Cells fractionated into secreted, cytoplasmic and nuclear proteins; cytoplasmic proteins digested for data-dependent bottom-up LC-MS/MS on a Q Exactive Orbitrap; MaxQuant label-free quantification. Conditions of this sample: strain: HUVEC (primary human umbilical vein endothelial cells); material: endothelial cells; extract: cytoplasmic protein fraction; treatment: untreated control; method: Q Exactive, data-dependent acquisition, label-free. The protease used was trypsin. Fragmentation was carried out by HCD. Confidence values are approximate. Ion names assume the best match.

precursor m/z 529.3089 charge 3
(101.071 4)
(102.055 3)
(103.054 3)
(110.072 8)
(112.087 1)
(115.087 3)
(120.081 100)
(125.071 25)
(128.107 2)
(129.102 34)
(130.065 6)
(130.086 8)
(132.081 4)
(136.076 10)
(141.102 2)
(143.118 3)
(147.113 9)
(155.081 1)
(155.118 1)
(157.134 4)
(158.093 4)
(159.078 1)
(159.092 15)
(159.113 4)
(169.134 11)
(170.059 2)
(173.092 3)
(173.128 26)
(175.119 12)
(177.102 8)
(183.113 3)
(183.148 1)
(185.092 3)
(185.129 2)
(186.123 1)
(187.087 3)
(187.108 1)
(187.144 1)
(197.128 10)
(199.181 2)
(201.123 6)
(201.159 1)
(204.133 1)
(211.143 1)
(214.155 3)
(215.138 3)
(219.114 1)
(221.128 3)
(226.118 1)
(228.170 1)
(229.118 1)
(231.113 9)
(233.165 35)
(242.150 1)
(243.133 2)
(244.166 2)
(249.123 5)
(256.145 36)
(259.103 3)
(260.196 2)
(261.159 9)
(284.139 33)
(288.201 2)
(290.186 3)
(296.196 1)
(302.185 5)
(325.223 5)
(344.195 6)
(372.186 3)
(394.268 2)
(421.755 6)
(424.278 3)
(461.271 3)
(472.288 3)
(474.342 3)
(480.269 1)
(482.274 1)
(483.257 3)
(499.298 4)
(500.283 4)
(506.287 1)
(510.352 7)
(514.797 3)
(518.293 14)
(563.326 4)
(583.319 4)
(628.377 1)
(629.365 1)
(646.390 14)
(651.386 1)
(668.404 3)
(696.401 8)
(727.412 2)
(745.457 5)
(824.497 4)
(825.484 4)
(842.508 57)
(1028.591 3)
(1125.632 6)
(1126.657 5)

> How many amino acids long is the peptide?
The peptide is 14 residues long.

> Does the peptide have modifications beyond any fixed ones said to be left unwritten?
None to report.

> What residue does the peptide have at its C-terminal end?
K, that is, lysine.

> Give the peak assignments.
[(120.081, "Imm-F"), (842.508, "y8+"), (256.145, "internal-PW-CO"), (233.165, "a2+"), (129.102, "y1-H2O+"), (284.139, "internal-PW"), (173.128, "internal-TV-CO"), (159.092, "Imm-W"), (646.390, "y6+"), (518.293, "y5+"), (169.134, "internal-VP-CO"), (197.128, "internal-VP"), (231.113, "internal-FT-H2O"), (147.113, "y1+"), (261.159, "b2+"), (130.086, "y1-NH3+"), (1125.632, "b10+"), (201.123, "internal-TV"), (344.195, "b3-H2O+"), (421.755, "y8++"), (325.223, "internal-PVK"), (249.123, "internal-FT"), (745.457, "y7+"), (500.283, "y5-H2O+"), (583.319, "internal-PVKGSN"), (825.484, "y8-NH3+"), (563.326, "b10++"), (824.497, "y8-H2O+"), (1028.591, "y9+"), (183.113, "internal-TV-H2O"), (372.186, "internal-GSNI"), (221.128, "internal-FT-CO"), (461.271, "b4+"), (259.103, "internal-GSN"), (514.797, "y9++"), (260.196, "y2+"), (506.287, "y9-NH3++"), (228.170, "internal-VK"), (629.365, "y6-NH3+"), (628.377, "y6-H2O+"), (186.123, "internal-KG")]

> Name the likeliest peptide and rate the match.
LFTVPWPVKGSNIK 99%

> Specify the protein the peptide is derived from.
Alpha-ketoglutarate-dependent dioxygenase FTO (FTO, Q9C0B1), residues 113 to 126.